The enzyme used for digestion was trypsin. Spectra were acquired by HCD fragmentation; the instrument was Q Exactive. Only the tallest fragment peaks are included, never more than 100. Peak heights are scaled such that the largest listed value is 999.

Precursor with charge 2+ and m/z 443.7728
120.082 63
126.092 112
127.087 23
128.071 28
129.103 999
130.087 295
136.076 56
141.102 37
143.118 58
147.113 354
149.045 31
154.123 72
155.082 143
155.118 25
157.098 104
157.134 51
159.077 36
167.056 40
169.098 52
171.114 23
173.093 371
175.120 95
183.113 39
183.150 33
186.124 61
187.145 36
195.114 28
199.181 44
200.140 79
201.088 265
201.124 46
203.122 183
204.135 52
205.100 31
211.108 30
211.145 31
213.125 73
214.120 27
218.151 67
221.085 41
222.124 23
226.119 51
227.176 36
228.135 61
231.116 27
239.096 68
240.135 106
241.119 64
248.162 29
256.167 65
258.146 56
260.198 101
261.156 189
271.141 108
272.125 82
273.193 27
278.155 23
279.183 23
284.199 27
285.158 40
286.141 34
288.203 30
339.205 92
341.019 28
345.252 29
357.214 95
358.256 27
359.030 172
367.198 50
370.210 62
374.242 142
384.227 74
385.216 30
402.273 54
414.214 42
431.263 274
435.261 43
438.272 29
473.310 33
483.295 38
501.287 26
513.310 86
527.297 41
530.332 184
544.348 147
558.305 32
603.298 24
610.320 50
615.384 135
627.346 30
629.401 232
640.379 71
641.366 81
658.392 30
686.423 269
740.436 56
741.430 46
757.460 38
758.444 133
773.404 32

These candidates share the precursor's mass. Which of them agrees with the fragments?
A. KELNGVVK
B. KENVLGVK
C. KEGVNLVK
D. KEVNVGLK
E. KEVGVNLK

Option E: KEVGVNLK.

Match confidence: 0.99
Assignments: 129.103 (y1-H2O); 130.087 (y1-NH3); 147.113 (y1); 240.135 (b2-H2O); 241.119 (b2-NH3); 256.167 (int(VGV)); 258.146 (b2); 260.198 (y2); 271.141 (int(GVN)); 286.141 (int(EVG)); 339.205 (b3-H2O); 357.214 (b3); 370.210 (int(VGVN)); 374.242 (y3); 384.227 (int(GVNL)); 435.261 (precursor-NH3²⁺); 473.310 (y4); 513.310 (b5); 530.332 (y5); 610.320 (b6-NH3); 627.346 (b6); 629.401 (y6); 740.436 (b7); 758.444 (y7)